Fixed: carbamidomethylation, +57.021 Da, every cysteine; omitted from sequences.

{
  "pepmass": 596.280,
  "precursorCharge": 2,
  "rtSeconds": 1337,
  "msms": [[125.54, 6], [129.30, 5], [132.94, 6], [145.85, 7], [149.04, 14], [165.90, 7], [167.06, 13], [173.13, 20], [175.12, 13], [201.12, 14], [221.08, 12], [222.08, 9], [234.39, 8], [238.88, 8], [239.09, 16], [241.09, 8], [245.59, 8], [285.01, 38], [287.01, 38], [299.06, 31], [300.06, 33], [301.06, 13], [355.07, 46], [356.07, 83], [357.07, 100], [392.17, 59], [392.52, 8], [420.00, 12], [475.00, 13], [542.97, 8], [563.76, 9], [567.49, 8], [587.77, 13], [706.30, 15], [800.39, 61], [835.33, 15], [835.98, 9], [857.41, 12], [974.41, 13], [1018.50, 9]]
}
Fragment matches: 175.12 y1, 392.17 y3, 706.30 y6, 835.33 y7, 201.12 b2, 800.39 b7, 857.41 b8, 974.41 y8-NH3, 173.13 a2, 587.77 p-NH3++
Best match: SLREQADGCR (0.99)
Calculated monoisotopic mass: 1190.5462 Da | Backbone bonds with an ion: 6 of 9 | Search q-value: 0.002 | Neutral mass: 1190.545 Da | Order not shown by the fragments: S1-L2, Q5-D7

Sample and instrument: Protease: trypsin. Measurements were performed with Orbitrap Fusion as the instrument.